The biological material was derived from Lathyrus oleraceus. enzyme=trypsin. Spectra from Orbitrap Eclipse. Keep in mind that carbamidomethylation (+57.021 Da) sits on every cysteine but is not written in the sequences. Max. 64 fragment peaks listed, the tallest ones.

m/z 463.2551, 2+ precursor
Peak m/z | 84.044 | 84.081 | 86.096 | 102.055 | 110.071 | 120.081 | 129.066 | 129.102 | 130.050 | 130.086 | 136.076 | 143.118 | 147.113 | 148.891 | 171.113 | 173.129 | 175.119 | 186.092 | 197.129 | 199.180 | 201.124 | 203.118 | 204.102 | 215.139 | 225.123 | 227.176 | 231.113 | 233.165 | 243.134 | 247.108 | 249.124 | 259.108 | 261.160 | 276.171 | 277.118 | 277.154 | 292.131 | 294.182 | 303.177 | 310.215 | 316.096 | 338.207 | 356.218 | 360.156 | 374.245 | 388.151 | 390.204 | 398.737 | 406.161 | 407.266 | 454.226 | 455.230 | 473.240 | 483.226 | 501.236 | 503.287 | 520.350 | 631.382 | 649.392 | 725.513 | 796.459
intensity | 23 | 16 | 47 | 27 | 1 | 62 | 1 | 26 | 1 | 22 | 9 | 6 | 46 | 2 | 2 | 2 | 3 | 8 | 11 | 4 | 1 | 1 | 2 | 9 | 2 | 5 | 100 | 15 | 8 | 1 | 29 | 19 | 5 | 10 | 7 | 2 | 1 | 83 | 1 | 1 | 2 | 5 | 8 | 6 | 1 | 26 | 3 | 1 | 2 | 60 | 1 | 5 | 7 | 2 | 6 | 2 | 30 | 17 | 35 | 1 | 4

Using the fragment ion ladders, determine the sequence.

Precursor (2+) at m/z 463.2551: neutral mass 924.496 Da.

y ions in order from the C-terminus, measured from water plus a proton (19.018):
y1 147.113: +128.095 = K
y2 294.182: +147.069 = F
y3 407.266: +113.084 = L/I
y4 520.350: +113.084 = L/I
y5 649.392: +129.042 = E
y6 796.459: +147.067 = F
Between the last y ion and the whole peptide (MH+): 129.04 = E

We read the b series from the N-terminus, starting from a proton (1.007):
b2 277.118: +276.111 = a gap that fits E + F (order open)
b3 406.161: +129.043 = E

We match the spectrum to EFEILFK, calculated mass 924.496 Da. Telling L from I takes more than these masses.

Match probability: 0.99
Fragment ions: Imm-E-H2O (84.044), Imm-K-NH3 (84.081), Imm-L/I (86.096), a1 (102.055), Imm-F (120.081), y1-H2O (129.102), y1-NH3 (130.086), y1 (147.113), IL-CO internal (199.180), EI-CO internal (215.139), EI-H2O internal (225.123), IL internal (227.176), LF-CO internal (233.165), EI internal (243.134), a2 (249.124), b2-H2O (259.108), LF internal (261.160), y2-H2O (276.171), b2 (277.118), y2-NH3 (277.154), y2 (294.182), EIL-H2O internal (338.207), EIL internal (356.218), ILF internal (374.245), b3-H2O (388.151), FEI internal (390.204), y6 2+ (398.737), b3 (406.161), y3 (407.266), b4-H2O (501.236), FEIL internal (503.287), y4 (520.350), y5-H2O (631.382), y5 (649.392), y6 (796.459)